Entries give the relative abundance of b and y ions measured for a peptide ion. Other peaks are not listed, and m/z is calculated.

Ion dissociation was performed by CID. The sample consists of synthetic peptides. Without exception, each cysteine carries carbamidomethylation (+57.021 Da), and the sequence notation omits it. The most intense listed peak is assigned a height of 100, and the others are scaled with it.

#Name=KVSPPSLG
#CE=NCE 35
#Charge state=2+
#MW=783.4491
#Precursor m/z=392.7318
189.123,15 (y2+)
228.171,15 (b2+)
276.155,3 (y3+)
298.674,3 (b6++)
315.203,61 (b3+)
355.216,100 (b7++)
373.208,11 (y4+)
412.255,5 (b4+)
470.261,82 (y5+)
509.308,5 (b5+)
557.293,21 (y6+)
596.340,48 (b6+)
709.424,8 (b7+)

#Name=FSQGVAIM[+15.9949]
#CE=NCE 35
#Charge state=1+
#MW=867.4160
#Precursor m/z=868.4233
279.137,2 (y2+)
350.174,10 (y3+)
363.166,4 (b3+)
420.188,3 (b4+)
449.243,4 (y4+)
506.264,12 (y5+)
519.256,24 (b5+)
590.293,29 (b6+)
634.323,22 (y6+)
703.377,100 (b7+)
721.355,3 (y7+)

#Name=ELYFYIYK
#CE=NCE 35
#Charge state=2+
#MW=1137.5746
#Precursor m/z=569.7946
243.134,5 (b2+)
310.176,44 (y2+)
406.197,2 (b3+)
423.260,45 (y3+)
448.731,34 (y6++)
553.266,2 (b4+)
586.324,100 (y4+)
733.392,38 (y5+)
829.413,3 (b6+)
896.455,25 (y6+)
992.476,1 (b7+)

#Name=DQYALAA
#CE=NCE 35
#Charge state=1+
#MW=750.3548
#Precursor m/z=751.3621
244.093,1 (b2+)
345.213,1 (y4+)
407.156,3 (b3+)
478.193,12 (b4+)
508.277,3 (y5+)
591.277,58 (b5+)
636.335,3 (y6+)
662.314,100 (b6+)

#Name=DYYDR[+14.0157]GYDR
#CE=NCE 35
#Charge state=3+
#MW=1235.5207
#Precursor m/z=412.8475
279.098,11 (b2+)
290.146,1 (y2+)
340.677,2 (y5++)
398.191,14 (y6++)
479.723,100 (y7++)
510.231,1 (y4+)

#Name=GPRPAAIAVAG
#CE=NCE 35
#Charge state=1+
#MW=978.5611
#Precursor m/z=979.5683
311.183,26 (b3+)
408.235,1 (b4+)
479.272,8 (b5+)
550.310,14 (b6+)
663.394,18 (b7+)
669.393,16 (y8+)
734.431,26 (b8+)
825.494,100 (y9+)
833.499,33 (b9+)
904.536,73 (b10+)
922.547,41 (y10+)

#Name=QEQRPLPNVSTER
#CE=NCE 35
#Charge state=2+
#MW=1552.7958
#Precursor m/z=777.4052
482.254,2 (b8++)
492.241,4 (y4+)
542.268,5 (b4+)
584.825,4 (y10++)
591.310,2 (y5+)
639.321,7 (b5+)
648.855,100 (y11++)
713.376,4 (y12++)
752.405,7 (b6+)
802.405,18 (y7+)
963.501,2 (b8+)
1012.542,55 (y9+)
1062.569,5 (b9+)
1149.601,2 (b10+)
1379.691,14 (b12+)

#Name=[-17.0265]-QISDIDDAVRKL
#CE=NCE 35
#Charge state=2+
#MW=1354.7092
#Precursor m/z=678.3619
225.123,7 (b2+)
260.197,7 (y2+)
312.155,6 (b3+)
351.219,9 (y6++)
408.732,40 (y7++)
416.298,43 (y3+)
427.182,66 (b4+)
465.274,76 (y8++)
515.366,23 (y4+)
522.788,13 (y9++)
540.266,33 (b5+)
548.767,3 (b10++)
566.304,29 (y10++)
586.404,72 (y5+)
612.815,5 (b11++)
655.293,14 (b6+)
701.430,79 (y6+)
770.320,9 (b7+)
816.457,100 (y7+)
841.357,12 (b8+)
929.541,15 (y8+)
940.426,3 (b9+)
1044.568,3 (y9+)
1096.527,25 (b10+)
1131.600,2 (y10+)
1224.622,10 (b11+)

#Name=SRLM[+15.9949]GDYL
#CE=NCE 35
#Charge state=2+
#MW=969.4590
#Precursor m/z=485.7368
244.140,7 (b2+)
295.165,35 (y2+)
338.658,3 (b6++)
357.224,7 (b3+)
410.192,1 (y3+)
420.189,96 (b7++)
467.214,28 (y4+)
504.260,37 (b4+)
561.281,4 (b5+)
614.249,4 (y5+)
676.308,48 (b6+)
727.333,9 (y6+)
839.372,100 (b7+)

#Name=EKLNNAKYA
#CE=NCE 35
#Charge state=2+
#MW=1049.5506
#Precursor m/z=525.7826
243.140,2 (b4++)
253.118,30 (y2+)
258.145,5 (b2+)
283.650,2 (y5++)
300.161,2 (b5++)
371.229,8 (b3+)
381.213,14 (y3+)
399.727,3 (b7++)
452.250,11 (y4+)
461.261,24 (y8++)
481.259,100 (b8++)
485.272,11 (b4+)
566.293,3 (y5+)
599.315,4 (b5+)
670.352,10 (b6+)
680.336,22 (y6+)
793.420,29 (y7+)
798.447,46 (b7+)
961.510,1 (b8+)

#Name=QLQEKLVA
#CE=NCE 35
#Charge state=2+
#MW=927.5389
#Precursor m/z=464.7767
189.123,7 (y2+)
242.150,7 (b2+)
344.205,3 (y6++)
370.719,17 (b6++)
420.253,100 (b7++)
430.302,7 (y4+)
559.345,7 (y5+)
687.404,10 (y6+)
740.430,24 (b6+)
839.499,3 (b7+)

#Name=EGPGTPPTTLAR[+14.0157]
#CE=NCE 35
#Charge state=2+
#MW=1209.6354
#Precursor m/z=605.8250
260.172,1 (y2+)
341.146,1 (b4+)
385.232,16 (y7++)
442.193,18 (b5+)
474.303,1 (y4+)
512.793,17 (y10++)
539.246,1 (b6+)
541.304,3 (y11++)
575.351,2 (y5+)
672.404,3 (y6+)
769.457,100 (y7+)
870.504,4 (y8+)